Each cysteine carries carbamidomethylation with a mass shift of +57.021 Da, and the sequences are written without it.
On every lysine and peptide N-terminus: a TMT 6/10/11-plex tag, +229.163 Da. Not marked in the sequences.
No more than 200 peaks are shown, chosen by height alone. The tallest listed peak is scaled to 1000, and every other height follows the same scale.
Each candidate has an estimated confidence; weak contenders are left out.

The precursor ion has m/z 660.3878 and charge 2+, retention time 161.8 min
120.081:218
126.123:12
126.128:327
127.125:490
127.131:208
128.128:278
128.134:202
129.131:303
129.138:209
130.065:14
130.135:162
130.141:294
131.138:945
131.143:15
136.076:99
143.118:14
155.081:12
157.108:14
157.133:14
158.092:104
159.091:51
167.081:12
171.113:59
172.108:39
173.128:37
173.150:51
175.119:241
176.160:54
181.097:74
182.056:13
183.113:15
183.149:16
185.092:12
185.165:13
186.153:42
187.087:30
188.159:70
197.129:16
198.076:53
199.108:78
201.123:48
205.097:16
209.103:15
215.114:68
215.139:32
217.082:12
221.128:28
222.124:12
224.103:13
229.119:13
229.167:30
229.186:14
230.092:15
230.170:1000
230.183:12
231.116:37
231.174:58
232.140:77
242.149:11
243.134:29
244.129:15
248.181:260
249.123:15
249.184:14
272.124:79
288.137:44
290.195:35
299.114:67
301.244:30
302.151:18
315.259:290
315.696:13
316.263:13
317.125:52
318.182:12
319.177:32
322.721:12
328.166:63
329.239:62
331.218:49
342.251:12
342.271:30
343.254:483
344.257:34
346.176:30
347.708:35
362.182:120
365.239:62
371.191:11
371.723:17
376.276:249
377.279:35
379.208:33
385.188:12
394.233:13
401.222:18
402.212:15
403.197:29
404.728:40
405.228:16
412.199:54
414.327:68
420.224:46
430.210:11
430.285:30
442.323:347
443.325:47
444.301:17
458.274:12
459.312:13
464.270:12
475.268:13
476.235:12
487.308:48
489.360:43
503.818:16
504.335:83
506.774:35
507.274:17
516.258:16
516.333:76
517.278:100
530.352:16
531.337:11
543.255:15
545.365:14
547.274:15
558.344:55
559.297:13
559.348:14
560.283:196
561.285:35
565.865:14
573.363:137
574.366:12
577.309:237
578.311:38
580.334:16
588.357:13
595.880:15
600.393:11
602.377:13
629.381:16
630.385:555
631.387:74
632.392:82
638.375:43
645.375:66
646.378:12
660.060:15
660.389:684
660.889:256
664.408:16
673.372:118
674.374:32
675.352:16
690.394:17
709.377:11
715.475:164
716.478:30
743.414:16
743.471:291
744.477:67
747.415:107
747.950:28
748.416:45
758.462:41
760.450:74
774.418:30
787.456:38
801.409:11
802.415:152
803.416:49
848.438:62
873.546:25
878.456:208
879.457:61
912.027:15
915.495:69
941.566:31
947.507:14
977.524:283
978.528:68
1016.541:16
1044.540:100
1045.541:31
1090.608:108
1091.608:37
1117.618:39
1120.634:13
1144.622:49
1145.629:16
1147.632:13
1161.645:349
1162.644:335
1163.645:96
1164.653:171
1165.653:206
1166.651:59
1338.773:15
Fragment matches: 175.12 y1, 232.14 y2, 379.21 y3, 577.31 y5, 690.39 y6, 747.42 y7, 878.46 y8, 977.52 y9, 343.25 b1, 442.32 b2, 573.36 b3, 630.39 b4, 743.47 b5, 941.57 b7, 157.11 y1-18, 158.09 y1-17, 215.11 y2-17, 362.18 y3-17, 559.30 y5-18, 560.28 y5-17, 673.37 y6-17, 315.26 a1, 414.33 a2, 545.37 a3, 715.48 a5, 660.39 precursor^2, 143.12 int GI-28, 171.11 int GI, 181.10 int PT-18, 199.11 int PT, 205.10 int FG, 221.13 int TF-28, 231.12 int VM, 249.12 int TF, 288.14 int VMG, 302.15 int MGI, 328.17 int PTF-18, 346.18 int PTF, 401.22 int VMGI, 403.20 int PTFG, 120.08 imm. F, 230.17 whole tag, 126.12 reporter ion, 126.13 reporter ion, 127.13 reporter ion, 127.13 reporter ion, 128.13 reporter ion, 128.13 reporter ion, 129.13 reporter ion, 129.14 reporter ion, 130.14 reporter ion, 130.14 reporter ion, 131.14 reporter ion, 131.14 reporter ion, 231.17 whole tag iso1, 316.26 a1 iso1, 344.26 b1 iso1, 443.33 b2 iso1, 561.29 y5-17 iso1, 574.37 b3 iso1, 578.31 y5 iso1, 631.39 b4 iso1, 660.89 precursor^2 iso1, 674.37 y6-17 iso1, 716.48 a5 iso1, 744.48 b5 iso1, 748.42 y7 iso1, 879.46 y8 iso1, 978.53 y9 iso1
Rank 1: LVMGIPTFGR 0.99
PTMs: only the fixed ones | Elemental formula: C58[13C]4H103N14[15N]O14S | Matched intensity: 66% | Backbone bonds with an ion: 8 of 9 | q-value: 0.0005 | Source protein: Chitinase-3-like protein 1 (CHI3L1, P36222) | Organism: Homo sapiens | Observed mass: 1318.761 Da | Residues whose order the peaks leave open: P6-T7

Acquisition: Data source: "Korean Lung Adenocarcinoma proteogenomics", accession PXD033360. Sampled organism(s): Homo sapiens. Sample conditions: material: lung tissue; clinical group: never-smoker lung adenocarcinoma without EGFR or ALK alteration; extract: tryptic peptides, high-pH reversed-phase fraction, global proteome; fraction: 6. Cleavage enzyme: trypsin. Which instrument and fragmentation? Q Exactive and HCD.